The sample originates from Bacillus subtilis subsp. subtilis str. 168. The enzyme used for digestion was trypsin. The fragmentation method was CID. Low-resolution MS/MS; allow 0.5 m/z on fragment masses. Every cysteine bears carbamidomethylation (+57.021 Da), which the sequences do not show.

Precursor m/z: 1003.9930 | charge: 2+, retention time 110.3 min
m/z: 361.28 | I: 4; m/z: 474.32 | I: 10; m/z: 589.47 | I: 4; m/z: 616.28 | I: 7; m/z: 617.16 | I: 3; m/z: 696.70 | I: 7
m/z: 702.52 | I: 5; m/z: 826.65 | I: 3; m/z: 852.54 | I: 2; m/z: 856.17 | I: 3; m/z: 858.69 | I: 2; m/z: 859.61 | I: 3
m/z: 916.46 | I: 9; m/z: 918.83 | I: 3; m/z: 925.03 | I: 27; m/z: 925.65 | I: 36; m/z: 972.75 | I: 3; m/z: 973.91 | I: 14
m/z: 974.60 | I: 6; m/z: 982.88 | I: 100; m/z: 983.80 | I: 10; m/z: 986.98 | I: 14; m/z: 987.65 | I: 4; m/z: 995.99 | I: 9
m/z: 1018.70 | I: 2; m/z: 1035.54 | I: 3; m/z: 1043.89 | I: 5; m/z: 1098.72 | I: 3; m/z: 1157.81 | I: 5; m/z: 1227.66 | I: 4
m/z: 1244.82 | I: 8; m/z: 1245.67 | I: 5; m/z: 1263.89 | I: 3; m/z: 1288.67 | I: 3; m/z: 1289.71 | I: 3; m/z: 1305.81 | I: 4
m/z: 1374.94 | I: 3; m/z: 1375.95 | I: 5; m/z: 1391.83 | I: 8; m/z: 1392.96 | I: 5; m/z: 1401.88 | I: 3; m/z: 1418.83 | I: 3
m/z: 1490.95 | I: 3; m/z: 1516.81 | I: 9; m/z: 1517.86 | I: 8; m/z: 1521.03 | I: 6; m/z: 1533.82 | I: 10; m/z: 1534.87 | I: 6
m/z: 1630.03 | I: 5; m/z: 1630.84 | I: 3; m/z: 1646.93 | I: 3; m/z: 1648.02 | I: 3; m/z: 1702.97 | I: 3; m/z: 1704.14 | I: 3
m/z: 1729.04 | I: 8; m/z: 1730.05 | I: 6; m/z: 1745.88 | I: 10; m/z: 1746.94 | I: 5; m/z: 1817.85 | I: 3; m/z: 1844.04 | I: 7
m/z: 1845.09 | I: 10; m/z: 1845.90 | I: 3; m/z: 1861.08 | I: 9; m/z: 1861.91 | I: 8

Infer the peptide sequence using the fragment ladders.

Neutral precursor mass: 2005.971 Da, from m/z 1003.9930 at charge 2+.

From a start of water plus a proton (19.018), the y ions read from the C-terminal end:
y 361.28: +342.26 = a gap that could be R + W
y 474.32: +113.04 = L/I
y 589.47: +115.15 = D
y 702.52: +113.05 = L/I
y 858.69: +156.17 = R
y 972.75: +114.06 = N
y 1157.81: +185.06 = a gap that could be A + N, or G + K/Q
y 1244.82: +87.01 = S
y 1391.83: +147.01 = F
y 1521.03: +129.20 = E
Delta mass, final y ion to intact peptide (MH+): 485.95 = an unresolved gap

Starting from a proton (1.007), the b series reads from the N-terminus:
b 616.28: +615.27 = an unresolved gap
b 1035.54: +419.26 = an unresolved gap
b 1305.81: +270.27 = a gap that could be N + R
b 1418.83: +113.02 = L/I
b 1533.82: +114.99 = D
b 1646.93: +113.11 = L/I
b 1745.88: +98.95 = V
b 1861.08: +115.20 = D
Remainder from the last b ion to MH+ minus water: 127.89 = K/Q

Sequence with mass gaps: [485.95 Da]EFS[185.06 Da]NRLDLVD(K/Q). Mass does not tell L from I, so L stands for either.

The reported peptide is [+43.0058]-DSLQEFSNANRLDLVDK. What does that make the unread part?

485.95 Da is [+43.0058]-DSLQ, whose residues add up to 486.207.
185.06 Da is NA, whose residues add up to 185.080.
Whole peptide: calculated 2005.970 Da, measured 2005.971.

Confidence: 85%
Assigned peaks: 361.28 = y3+ | 474.32 = y4+ | 589.47 = y5+ | 702.52 = y6+ | 858.69 = y7+ | 972.75 = y8+ | 1157.81 = y10+ | 1244.82 = y11+ | 1391.83 = y12+ | 696.70 = y12++ | 1521.03 = y13+ | 925.03 = y16++ | 616.28 = b5+ | 1035.54 = b9+ | 1305.81 = b11+ | 1418.83 = b12+ | 1533.82 = b13+ | 1646.93 = b14+ | 1745.88 = b15+ | 1861.08 = b16+ | 1227.66 = y11-NH3+ | 1374.94 = y12-NH3+ | 1288.67 = b11-NH3+ | 1401.88 = b12-NH3+ | 1516.81 = b13-NH3+ | 1630.03 = b14-NH3+ | 1729.04 = b15-NH3+ | 1844.04 = b16-NH3+ | 916.46 = y16-H2O++ or y16-NH3++ | 617.16 = b5+ 13C | 1245.67 = y11+ 13C | 1289.71 = b11-NH3+ 13C | 1392.96 = y12+ 13C | 1517.86 = b13-NH3+ 13C | 1534.87 = b13+ 13C | 1648.02 = b14+ 13C | 1730.05 = b15-NH3+ 13C | 1746.94 = b15+ 13C | 1861.91 = b16+ 13C